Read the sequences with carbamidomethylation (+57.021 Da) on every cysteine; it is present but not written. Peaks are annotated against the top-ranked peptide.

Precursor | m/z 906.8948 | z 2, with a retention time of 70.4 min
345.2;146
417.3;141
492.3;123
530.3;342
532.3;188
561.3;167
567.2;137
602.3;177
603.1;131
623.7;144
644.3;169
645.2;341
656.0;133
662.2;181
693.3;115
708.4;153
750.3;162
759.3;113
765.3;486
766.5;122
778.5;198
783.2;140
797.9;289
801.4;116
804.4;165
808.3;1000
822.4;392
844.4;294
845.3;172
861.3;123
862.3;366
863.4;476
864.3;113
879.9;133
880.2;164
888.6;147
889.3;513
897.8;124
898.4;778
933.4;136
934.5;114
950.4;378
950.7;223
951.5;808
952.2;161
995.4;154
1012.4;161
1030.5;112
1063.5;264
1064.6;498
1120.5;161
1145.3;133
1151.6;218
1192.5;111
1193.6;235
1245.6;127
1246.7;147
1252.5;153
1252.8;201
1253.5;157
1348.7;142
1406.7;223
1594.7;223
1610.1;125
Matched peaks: 693.3 -> y6, 822.4 -> y7, 950.4 -> y8, 1063.5 -> y9, 1192.5 -> y10, 750.3 -> b7, 863.4 -> b8, 1120.5 -> b10, 561.3 -> y5-H2O, 804.4 -> y7-H2O, 933.4 -> y8-NH3, 1245.6 -> y11-H2O, 417.3 -> b4-H2O, 532.3 -> b5-H2O or y9++, 898.4 -> precursor-H2O++, 864.3 -> b8 isotope
Peptide matches:
- SSEMDAELQENTTVMK (90%)
Chemical formula: C72H121N19O31S2
Theoretical neutral mass: 1811.7917 Da
Share of listed intensity explained: 26%
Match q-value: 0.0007
Protein: CCHC-type domain-containing protein (AB1Y20_019747, A0AB34JVH9)
Position in protein: 112-127
Precursor neutral mass: 1811.775 Da

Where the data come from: The sample comes from Prymnesium parvum. Sample details: strain: 12B1; material: lyophilized cell pellet; extract: tryptic peptides (urea/SDS lysate). The proteins underwent trypsin digestion. Instrument = Orbitrap Fusion; fragmentation = CID. The fragment scans are low resolution (about ±0.5 m/z).